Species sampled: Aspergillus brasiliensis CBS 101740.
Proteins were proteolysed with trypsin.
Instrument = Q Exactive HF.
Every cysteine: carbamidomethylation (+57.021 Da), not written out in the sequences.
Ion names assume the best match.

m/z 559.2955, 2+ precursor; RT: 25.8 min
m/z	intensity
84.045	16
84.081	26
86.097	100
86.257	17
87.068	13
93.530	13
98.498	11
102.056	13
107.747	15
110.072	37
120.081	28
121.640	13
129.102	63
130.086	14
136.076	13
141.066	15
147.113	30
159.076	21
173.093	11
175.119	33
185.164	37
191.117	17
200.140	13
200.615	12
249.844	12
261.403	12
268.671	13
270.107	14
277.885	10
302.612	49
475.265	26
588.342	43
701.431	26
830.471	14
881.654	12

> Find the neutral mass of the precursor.
Subtract 1.00728 from the m/z and multiply the result by 2: 1116.576 Da.

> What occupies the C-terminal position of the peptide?
Arginine, written R.

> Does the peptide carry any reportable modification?
No, nothing to report.

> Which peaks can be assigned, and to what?
- immonium E-H2O, 84.045
- immonium L/I, 86.097
- immonium E, 102.056
- b2-H2O, 141.066
- b2, 159.076
- y1, 175.119
- b3-H2O, 270.107
- y4, 475.265
- y5, 588.342
- y6, 701.431
- y7, 830.471

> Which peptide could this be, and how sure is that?
ASEEILQTAR, almost certain, 99%

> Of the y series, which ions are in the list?
y1, y4, y5, y6 and y7.

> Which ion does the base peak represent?
The ion immonium L/I gives the peak at m/z 86.097; it corresponds to the immonium ion of leucine or isoleucine.